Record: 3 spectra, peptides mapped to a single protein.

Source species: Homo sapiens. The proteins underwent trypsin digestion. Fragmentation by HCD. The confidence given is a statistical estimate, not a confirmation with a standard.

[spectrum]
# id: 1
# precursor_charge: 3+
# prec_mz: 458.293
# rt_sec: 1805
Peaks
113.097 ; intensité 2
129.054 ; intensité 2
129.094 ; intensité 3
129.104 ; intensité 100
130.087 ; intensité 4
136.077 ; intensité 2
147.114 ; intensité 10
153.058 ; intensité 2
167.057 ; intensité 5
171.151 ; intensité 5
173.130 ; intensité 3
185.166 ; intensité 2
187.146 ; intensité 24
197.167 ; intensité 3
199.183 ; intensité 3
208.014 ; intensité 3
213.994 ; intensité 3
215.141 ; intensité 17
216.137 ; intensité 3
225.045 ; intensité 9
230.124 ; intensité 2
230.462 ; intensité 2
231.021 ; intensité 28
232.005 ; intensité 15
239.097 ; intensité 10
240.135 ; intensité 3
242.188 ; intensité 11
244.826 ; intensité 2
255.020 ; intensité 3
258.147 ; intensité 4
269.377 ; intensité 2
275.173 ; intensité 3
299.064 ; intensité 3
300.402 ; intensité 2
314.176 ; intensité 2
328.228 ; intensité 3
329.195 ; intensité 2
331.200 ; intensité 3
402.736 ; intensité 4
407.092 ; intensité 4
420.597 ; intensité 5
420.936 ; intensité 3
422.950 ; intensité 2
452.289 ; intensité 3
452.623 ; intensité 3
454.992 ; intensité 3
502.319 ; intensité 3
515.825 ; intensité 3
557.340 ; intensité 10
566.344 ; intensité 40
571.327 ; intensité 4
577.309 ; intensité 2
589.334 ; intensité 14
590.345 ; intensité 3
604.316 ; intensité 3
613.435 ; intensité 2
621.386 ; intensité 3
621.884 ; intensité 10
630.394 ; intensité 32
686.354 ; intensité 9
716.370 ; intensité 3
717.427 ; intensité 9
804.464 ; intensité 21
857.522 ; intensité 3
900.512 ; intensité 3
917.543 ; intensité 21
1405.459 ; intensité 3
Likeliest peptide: IKTLLSKSNLQK (confident, 99%)
Ion assignments: 129.104 y1-H2O, 130.087 y1-NH3, 147.114 y1, 242.188 b2, 258.147 y2-NH3, 275.173 y2, 328.228 internal TLL, 402.736 y7²⁺, 420.597 y11³⁺, 452.289 parent-H2O³⁺, 452.623 parent-H2O³⁺+i, 515.825 y9²⁺, 557.340 y10-H2O²⁺, 566.344 y10²⁺, 571.327 y5-H2O, 589.334 y5, 621.386 y11-H2O²⁺, 621.884 y11-NH3²⁺, 630.394 y11²⁺, 717.427 y6, 804.464 y7, 917.543 y8

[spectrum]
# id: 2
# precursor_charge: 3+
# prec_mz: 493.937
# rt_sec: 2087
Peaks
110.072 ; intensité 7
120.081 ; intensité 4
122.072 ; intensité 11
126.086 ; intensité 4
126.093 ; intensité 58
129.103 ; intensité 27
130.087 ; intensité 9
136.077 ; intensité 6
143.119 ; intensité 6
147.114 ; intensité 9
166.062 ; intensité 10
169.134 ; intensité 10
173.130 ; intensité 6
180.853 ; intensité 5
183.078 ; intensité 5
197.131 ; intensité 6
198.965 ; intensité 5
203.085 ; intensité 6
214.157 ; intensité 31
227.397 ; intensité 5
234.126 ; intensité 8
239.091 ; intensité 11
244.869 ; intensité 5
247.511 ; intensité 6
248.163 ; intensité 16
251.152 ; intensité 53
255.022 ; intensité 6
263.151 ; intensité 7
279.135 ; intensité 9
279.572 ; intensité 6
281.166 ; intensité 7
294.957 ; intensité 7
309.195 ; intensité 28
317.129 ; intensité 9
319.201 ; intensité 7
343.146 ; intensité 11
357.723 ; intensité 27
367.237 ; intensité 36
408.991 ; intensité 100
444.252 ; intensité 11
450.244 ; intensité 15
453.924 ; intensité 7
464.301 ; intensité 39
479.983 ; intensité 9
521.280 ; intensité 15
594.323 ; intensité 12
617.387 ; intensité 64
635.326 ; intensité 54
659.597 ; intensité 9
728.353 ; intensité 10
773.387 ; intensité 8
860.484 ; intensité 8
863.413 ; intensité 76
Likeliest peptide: [Acetyl]-LHPVKPMNAMATK (probable, 90%) / LHPVK[Acetyl]PMNAMATK (unlikely, 5%)
Same sequence; the site is what is uncertain.
Ion assignments under the best match: 110.072 imm. H, 129.103 y1-H2O, 130.087 y1-NH3, 147.114 y1, 248.163 y2, 309.195 b5²⁺, 317.129 internal MNA, 319.201 y3, 343.146 internal PMN, 357.723 b6²⁺, 450.244 y4, 521.280 y5, 594.323 y11²⁺, 617.387 b5, 635.326 y6, 863.413 y8

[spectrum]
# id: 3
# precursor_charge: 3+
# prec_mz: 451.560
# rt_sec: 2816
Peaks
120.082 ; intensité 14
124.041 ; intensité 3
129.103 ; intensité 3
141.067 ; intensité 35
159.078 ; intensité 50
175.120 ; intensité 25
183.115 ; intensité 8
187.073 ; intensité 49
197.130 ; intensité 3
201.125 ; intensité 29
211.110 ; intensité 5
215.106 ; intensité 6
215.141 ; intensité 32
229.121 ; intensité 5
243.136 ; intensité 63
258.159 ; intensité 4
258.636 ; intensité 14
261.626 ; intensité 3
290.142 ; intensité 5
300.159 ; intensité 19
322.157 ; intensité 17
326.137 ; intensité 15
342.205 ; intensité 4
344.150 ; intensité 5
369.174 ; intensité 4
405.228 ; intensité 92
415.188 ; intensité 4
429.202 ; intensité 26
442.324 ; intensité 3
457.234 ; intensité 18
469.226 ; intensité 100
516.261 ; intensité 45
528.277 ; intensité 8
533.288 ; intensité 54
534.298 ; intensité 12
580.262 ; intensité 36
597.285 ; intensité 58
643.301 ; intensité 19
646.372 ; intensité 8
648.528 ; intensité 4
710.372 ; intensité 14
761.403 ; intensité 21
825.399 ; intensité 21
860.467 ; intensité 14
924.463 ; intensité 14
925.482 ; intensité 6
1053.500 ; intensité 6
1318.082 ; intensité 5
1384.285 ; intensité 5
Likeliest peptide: GEIEVDIQFM[Oxidation]R (confident, 99%)
Ion assignments: 120.082 imm. F, 159.078 a2, 175.120 y1, 187.073 b2, 201.125 internal EV-CO, 211.110 internal EV-H2O, 215.106 internal VD, 215.141 internal EI-CO, 229.121 internal EV, 243.136 internal EI, 258.159 y2-CH4SO, 300.159 b3, 322.157 y2, 326.137 internal EVD-H2O, 342.205 internal IEV, 344.150 internal EVD, 405.228 y3-CH4SO, 429.202 b4, 457.234 internal IEVD, 469.226 y3, 533.288 y4-CH4SO, 580.262 y4-NH3, 597.285 y4, 643.301 b6, 646.372 y5-CH4SO, 710.372 y5, 761.403 y6-CH4SO, 825.399 y6, 860.467 y7-CH4SO, 924.463 y7

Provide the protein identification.
Rab11 family-interacting protein 1 (RAB11FIP1, Q6WKZ4).

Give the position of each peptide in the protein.
GEIEVDIQFMR (140-150), IKTLLSKSNLQK (217-228), LHPVKPMNAMATK (1176-1188).

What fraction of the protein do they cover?
36 of 1283 amino acid residues (3%).